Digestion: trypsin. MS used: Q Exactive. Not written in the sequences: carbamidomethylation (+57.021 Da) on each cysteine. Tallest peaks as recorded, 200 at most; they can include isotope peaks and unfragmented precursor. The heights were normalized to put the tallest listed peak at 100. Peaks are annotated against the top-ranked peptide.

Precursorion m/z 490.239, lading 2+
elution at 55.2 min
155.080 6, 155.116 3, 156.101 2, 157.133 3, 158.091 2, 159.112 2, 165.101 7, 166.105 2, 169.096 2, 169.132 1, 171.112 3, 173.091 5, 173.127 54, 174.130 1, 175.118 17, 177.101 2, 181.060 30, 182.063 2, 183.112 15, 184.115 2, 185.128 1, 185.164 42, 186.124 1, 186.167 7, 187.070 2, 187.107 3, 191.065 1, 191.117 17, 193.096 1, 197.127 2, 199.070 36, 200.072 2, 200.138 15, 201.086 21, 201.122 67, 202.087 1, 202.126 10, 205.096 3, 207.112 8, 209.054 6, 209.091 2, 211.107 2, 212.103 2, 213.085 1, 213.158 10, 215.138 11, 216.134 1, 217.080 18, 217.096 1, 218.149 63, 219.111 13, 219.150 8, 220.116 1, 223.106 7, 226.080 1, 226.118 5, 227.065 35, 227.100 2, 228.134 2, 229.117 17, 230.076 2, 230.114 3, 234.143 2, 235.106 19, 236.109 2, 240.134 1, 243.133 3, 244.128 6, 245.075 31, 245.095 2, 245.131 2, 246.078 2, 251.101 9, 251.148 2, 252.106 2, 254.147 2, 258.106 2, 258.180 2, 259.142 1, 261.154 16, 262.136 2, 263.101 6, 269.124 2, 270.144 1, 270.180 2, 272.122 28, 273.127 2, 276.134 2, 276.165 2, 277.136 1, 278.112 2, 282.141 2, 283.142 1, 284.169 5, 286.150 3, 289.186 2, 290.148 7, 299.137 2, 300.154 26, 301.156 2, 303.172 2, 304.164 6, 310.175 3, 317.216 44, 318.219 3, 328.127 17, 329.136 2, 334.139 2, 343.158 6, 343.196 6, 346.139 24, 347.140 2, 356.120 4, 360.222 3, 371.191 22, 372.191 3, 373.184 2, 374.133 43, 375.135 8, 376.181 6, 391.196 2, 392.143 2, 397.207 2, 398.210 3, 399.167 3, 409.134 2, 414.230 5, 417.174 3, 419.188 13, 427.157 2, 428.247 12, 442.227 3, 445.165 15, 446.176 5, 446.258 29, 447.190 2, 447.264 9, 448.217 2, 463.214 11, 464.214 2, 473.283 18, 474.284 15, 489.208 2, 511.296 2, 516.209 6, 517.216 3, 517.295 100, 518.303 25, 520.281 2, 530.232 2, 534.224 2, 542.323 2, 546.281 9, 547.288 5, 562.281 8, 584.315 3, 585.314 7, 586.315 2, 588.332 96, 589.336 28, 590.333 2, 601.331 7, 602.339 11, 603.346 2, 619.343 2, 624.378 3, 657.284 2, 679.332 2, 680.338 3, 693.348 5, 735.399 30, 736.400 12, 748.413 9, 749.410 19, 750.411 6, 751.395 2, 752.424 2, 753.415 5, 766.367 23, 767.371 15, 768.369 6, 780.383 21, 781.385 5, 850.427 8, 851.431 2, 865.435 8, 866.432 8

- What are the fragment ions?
  218.149 → y2 +AK
317.216 → y3 +V
446.258 → y4 +E
517.295 → y5 +A
588.332 → y6 +A
735.399 → y7 +F
850.427 → y8 +D
245.075 → b2 +ED
392.143 → b3 +F
200.138 → y2-18
201.122 → y2-17
428.247 → y4-18
227.065 → b2-18
374.133 → b3-18
445.165 → b4-18
516.209 → b5-18
217.080 → a2
171.112 → int(VA)
173.091 → int(AE-28)
191.117 → int(FA-28)
201.086 → int(AE)
211.107 → int(EV-18)
219.111 → int(FA)
229.117 → int(EV)
235.106 → int(DF-28)
263.101 → int(DF)
272.122 → int(AAE)
282.141 → int(AEV-18)
290.148 → int(FAA)
300.154 → int(AEV)
334.139 → int(DFA)
371.191 → int(AAEV)
419.188 → int(FAAE)
202.087 → int(AE) isotope
202.126 → y2-17 isotope
219.150 → y2 isotope
220.116 → int(FA) isotope
236.109 → int(DF-28) isotope
246.078 → b2 isotope
273.127 → int(AAE) isotope
301.156 → int(AEV) isotope
318.219 → y3 isotope
372.191 → int(AAEV) isotope
375.135 → b3-18 isotope
447.264 → y4 isotope
517.216 → b5-18 isotope
518.303 → y5 isotope
589.336 → y6 isotope
736.400 → y7 isotope
851.431 → y8 isotope

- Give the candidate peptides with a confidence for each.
  #1 EDFAAEVAK | 99%

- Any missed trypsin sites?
  There are none.